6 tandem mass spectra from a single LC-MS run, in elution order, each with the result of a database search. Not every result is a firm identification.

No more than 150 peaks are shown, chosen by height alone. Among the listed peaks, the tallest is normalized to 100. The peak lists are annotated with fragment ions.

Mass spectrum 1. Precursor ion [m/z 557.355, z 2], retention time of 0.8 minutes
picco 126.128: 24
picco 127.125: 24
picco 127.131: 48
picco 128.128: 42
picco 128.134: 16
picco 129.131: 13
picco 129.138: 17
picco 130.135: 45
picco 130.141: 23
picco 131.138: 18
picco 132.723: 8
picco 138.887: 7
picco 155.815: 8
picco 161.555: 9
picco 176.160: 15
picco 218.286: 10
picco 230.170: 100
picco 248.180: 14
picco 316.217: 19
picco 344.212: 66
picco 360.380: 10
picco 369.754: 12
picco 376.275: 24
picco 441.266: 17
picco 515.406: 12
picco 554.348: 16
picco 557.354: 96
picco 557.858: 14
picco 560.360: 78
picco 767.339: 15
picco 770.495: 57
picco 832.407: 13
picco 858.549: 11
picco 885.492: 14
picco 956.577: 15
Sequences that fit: none found

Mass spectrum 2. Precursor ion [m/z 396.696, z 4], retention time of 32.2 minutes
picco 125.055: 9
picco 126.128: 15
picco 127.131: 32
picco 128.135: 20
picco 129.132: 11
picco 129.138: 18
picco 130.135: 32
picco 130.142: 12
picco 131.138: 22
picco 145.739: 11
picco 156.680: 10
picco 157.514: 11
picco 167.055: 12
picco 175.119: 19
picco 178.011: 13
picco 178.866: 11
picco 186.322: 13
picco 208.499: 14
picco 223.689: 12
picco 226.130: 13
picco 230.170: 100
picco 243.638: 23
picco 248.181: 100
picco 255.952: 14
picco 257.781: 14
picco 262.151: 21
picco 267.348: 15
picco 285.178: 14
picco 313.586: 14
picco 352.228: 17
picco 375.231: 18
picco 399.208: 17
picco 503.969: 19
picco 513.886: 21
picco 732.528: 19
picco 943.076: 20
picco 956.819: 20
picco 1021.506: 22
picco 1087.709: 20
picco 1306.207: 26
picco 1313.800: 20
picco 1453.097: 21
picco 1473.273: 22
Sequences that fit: unidentified

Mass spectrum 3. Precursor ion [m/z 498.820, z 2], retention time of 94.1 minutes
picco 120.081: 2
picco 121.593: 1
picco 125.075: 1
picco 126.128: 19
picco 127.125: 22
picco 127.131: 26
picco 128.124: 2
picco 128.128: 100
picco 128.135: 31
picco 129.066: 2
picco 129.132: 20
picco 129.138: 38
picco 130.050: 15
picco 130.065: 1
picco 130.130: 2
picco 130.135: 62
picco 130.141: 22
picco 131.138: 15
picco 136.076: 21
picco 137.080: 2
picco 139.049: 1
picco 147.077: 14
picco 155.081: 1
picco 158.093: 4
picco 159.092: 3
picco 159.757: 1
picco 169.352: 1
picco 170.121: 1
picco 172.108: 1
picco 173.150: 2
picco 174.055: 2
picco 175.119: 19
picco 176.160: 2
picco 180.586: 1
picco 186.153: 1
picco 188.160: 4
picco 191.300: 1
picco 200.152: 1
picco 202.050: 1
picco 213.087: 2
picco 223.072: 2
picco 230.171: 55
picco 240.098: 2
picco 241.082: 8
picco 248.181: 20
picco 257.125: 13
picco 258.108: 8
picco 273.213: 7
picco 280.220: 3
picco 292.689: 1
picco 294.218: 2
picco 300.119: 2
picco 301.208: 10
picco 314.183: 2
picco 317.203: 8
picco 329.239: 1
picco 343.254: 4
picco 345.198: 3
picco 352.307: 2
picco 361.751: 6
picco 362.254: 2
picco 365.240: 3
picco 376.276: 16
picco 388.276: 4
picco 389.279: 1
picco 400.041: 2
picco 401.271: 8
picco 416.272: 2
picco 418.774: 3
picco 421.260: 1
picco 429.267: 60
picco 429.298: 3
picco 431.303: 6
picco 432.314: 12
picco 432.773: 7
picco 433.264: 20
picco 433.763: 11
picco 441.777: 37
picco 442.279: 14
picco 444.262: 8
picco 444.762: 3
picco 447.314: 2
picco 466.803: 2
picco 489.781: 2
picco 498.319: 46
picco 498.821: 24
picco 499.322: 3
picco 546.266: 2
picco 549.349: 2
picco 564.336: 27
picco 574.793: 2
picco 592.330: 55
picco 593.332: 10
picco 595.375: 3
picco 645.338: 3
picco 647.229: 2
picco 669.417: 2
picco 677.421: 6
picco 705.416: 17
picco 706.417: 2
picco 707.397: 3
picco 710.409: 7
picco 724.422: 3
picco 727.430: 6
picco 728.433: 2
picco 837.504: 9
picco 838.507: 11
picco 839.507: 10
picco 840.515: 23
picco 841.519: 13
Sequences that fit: no confident match

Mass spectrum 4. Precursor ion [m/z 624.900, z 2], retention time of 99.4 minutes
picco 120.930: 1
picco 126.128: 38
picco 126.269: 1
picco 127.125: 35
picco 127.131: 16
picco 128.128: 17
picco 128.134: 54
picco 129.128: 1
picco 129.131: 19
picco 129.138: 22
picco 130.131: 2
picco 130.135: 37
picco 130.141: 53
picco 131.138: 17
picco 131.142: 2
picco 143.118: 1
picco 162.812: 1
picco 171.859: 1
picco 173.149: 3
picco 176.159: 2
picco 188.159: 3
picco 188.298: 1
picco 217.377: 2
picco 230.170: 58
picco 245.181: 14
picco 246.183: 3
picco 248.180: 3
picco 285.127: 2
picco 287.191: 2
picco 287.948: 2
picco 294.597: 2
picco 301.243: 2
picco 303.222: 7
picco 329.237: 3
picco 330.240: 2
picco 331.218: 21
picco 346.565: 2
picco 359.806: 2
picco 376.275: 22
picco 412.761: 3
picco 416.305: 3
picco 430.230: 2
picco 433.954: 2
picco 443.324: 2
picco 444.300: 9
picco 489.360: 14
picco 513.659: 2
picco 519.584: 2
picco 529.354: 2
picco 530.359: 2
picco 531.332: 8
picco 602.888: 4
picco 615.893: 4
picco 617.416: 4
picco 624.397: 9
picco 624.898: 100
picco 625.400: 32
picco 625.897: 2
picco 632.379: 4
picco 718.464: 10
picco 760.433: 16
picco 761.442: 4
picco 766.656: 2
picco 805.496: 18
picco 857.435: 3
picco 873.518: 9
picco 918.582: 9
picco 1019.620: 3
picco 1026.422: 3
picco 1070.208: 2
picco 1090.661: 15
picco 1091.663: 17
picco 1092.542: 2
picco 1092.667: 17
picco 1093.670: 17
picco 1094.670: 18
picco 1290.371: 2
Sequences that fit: no peptide assigned

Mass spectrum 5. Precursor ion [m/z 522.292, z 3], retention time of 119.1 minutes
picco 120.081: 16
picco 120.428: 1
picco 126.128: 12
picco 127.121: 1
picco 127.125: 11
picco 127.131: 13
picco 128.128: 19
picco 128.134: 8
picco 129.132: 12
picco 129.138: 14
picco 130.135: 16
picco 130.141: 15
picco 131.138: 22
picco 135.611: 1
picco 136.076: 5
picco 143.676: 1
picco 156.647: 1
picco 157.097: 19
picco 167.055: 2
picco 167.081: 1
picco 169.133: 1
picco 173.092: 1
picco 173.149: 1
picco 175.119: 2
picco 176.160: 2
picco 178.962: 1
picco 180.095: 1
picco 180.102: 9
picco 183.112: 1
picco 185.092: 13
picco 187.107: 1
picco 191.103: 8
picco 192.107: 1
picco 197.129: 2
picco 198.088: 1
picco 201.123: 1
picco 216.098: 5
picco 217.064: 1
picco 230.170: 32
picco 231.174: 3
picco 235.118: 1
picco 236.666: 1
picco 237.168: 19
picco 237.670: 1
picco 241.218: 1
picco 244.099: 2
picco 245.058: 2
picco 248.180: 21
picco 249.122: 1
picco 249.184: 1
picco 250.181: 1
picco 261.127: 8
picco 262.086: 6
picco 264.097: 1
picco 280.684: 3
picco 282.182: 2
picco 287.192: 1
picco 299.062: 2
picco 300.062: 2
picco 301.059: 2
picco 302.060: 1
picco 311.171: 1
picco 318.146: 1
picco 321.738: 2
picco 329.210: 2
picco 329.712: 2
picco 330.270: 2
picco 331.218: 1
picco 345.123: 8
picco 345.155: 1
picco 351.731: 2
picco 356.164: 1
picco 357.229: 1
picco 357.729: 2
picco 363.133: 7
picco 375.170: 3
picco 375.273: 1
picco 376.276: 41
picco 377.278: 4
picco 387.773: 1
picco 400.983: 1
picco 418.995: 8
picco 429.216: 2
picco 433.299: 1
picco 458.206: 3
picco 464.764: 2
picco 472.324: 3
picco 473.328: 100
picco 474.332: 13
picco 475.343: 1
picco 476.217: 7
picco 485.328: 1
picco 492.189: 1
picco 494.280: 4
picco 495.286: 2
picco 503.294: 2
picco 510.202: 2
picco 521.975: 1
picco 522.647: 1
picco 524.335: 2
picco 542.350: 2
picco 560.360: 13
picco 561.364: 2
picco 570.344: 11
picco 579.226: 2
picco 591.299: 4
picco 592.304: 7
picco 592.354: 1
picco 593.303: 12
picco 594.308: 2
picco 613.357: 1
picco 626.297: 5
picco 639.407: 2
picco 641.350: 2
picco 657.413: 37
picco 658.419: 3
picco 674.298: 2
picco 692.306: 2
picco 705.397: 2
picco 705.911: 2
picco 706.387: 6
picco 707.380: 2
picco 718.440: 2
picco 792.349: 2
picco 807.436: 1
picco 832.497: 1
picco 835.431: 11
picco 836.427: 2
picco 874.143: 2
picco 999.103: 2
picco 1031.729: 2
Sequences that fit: no reliable match

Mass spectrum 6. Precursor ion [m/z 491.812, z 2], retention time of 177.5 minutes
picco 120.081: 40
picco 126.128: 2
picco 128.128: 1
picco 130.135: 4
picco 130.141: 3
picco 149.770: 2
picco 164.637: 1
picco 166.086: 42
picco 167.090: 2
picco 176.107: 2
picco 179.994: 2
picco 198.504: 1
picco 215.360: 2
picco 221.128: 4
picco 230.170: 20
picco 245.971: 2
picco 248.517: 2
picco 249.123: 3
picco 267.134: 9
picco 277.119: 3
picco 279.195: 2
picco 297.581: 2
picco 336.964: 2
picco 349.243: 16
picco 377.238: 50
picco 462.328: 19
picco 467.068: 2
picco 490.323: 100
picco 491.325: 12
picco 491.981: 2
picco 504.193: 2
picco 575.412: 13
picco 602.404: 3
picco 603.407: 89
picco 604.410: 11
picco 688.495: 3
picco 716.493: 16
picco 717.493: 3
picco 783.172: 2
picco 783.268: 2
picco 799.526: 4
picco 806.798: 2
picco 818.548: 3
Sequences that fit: no peptide assigned

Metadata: The sample analysed here came from Homo sapiens. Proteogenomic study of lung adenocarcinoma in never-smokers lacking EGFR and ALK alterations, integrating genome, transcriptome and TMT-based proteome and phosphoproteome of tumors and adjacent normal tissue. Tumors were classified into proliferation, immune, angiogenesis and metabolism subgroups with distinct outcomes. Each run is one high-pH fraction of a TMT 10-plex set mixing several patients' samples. Conditions of this sample: material: lung tissue; clinical group: never-smoker lung adenocarcinoma without EGFR or ALK alteration; extract: tryptic peptides, high-pH reversed-phase fraction, global proteome; fraction: 12. Peptides were generated by digestion with trypsin. The measurements used Q Exactive as the mass spectrometer and HCD for fragmentation.